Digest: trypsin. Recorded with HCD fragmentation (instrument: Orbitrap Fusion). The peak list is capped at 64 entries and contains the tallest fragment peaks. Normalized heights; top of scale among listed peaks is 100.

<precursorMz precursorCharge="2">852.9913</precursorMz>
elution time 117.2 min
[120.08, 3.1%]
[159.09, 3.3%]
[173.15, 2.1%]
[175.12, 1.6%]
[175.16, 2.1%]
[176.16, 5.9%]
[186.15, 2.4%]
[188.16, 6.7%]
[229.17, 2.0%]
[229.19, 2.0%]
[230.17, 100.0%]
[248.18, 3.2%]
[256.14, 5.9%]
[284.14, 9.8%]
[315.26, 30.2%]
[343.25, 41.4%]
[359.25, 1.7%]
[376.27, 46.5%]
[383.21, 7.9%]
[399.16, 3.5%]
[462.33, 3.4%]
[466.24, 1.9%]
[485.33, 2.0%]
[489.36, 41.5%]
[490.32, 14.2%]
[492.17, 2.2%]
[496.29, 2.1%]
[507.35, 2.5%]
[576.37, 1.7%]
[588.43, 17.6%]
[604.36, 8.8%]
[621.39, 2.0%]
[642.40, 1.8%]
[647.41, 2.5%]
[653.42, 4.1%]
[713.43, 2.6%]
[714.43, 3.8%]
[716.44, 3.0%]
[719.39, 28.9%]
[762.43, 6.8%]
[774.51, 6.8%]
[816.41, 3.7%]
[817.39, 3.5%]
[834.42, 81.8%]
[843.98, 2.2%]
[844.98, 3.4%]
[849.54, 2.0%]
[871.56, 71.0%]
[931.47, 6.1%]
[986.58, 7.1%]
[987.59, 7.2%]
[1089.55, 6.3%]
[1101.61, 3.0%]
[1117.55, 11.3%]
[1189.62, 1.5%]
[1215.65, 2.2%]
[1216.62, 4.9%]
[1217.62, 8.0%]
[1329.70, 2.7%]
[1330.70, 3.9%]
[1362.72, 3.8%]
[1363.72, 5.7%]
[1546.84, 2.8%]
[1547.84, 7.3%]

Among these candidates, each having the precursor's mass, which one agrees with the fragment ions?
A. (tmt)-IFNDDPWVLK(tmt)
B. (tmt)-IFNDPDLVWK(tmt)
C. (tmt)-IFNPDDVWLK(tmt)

The answer is A, (tmt)-IFNDDPWVLK(tmt). Matched b and y ion counts: 18 for A, 12 for B and 12 for C.

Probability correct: 99%
Peak identities: 120.08 is immonium F; 159.09 is immonium W; 230.17 is cleaved tag; 256.14 is int(PW-CO); 284.14 is int(PW); 315.26 is a1; 343.25 is b1; 359.25 is y1-NH3; 376.27 is y1; 383.21 is int(PWV); 399.16 is int(DPW); 462.33 is a2; 489.36 is y2; 490.32 is b2; 492.17 is int(FNDD); 496.29 is int(PWVL); 576.37 is a3; 588.43 is y3; 604.36 is b3; 719.39 is b4; 774.51 is y4; 816.41 is b5-H2O; 817.39 is b5-NH3; 834.42 is b5; 843.98 is precursor-H2O++; 871.56 is y5; 931.47 is b6; 986.58 is y6; 987.59 is y6 M+1; 1089.55 is a7; 1101.61 is y7; 1117.55 is b7; 1215.65 is y8; 1216.62 is b8; 1329.70 is b9; 1330.70 is b9 M+1; 1362.72 is y9; 1363.72 is y9 M+1